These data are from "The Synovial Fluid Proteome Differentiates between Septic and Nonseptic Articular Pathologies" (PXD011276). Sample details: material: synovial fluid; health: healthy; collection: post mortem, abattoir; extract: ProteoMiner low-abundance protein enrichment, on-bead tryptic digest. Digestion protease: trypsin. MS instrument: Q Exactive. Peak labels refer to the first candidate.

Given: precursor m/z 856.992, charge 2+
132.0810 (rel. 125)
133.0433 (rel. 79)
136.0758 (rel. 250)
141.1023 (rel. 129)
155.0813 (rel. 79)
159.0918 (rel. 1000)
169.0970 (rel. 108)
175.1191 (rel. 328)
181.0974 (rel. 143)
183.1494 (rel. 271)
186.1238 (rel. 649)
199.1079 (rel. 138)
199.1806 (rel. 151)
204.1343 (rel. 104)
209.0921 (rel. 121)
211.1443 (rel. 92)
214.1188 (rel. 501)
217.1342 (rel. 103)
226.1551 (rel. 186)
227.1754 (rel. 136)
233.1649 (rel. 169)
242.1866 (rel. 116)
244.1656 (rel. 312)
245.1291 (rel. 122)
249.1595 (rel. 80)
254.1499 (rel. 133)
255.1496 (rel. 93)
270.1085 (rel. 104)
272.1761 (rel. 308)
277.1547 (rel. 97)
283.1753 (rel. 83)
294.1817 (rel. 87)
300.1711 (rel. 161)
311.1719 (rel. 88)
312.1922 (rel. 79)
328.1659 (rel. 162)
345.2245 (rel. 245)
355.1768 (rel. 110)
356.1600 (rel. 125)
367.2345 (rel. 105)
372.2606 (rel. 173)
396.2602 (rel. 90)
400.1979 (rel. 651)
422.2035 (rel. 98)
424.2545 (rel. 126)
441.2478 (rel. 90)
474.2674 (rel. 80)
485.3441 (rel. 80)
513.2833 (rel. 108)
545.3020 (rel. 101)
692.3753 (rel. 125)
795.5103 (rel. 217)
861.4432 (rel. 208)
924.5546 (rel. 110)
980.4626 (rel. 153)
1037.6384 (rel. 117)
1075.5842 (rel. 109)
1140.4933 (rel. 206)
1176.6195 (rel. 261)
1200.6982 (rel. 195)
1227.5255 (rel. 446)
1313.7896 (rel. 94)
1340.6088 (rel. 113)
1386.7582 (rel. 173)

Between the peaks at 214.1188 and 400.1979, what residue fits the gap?
Spacing 186.0791 -> tryptophan (W), residue mass 186.0793.

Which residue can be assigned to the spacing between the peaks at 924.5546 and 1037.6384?
Spacing 113.0838 -> leucine or isoleucine (L/I), residue mass 113.0841.

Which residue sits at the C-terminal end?
K, lysine.

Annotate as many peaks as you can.
244.1656 -> y2+ +PK, 372.2606 -> y3+ +K, 485.3441 -> y4+ +I, 795.5103 -> y8+, 924.5546 -> y9+ +E, 1037.6384 -> y10+ +L, 1200.6982 -> y11+ +Y, 1313.7896 -> y12+ +I, 214.1188 -> b2+ +NV, 400.1979 -> b3+ +W, 513.2833 -> b4+ +I, 226.1551 -> y2-H2O+, 186.1238 -> a2+, 254.1499 -> internal PGV, 311.1719 -> internal GPGV, 367.2345 -> internal PGVI, 136.0758 -> imm. Y, 159.0918 -> imm. W

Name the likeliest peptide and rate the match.
NVWIYLEGPGVIKPK
Match probability: 99%

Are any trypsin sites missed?
Missed cleavages: none.

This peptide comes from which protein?
Coagulation factor XIII A chain (F13A1, F6UZI2), residues 663 to 677.

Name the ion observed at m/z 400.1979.
m/z 400.1979 is identified as b3+, representing the first 3 residues (NVW), charge 1+.